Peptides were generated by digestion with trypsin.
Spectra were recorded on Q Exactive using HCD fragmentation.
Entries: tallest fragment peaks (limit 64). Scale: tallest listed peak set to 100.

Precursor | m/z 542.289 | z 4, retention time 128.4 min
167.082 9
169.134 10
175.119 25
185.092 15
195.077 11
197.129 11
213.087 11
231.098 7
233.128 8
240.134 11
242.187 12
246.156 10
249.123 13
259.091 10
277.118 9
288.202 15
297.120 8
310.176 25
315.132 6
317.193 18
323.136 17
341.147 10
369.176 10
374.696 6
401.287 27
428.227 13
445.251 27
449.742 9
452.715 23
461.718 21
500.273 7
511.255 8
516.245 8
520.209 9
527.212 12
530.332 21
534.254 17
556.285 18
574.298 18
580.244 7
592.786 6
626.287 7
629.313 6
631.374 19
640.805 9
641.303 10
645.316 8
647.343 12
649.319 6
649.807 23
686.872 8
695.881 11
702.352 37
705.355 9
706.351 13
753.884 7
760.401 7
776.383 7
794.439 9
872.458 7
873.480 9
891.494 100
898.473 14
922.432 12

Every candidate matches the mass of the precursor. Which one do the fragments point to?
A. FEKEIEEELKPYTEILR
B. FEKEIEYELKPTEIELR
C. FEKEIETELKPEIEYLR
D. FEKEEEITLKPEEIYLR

Selected: A, FEKEIEEELKPYTEILR. Looking at matched b and y ions, we get 13 for A, 9 for B, 8 for C and 5 for D.

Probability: 99%
Peak assignments: [(891.494, "y7"), (401.287, "y3"), (175.119, "y1"), (530.332, "y4"), (631.374, "y5"), (534.254, "b4"), (288.202, "y2"), (249.123, "a2"), (647.343, "b5"), (695.881, "y11++"), (794.439, "y6"), (873.480, "y7-H2O"), (277.118, "b2"), (516.245, "b4-H2O"), (686.872, "y11-H2O++"), (760.401, "y12++"), (500.273, "int. EKEI"), (872.458, "y14-H2O++"), (776.383, "b6"), (629.313, "b10-H2O++")]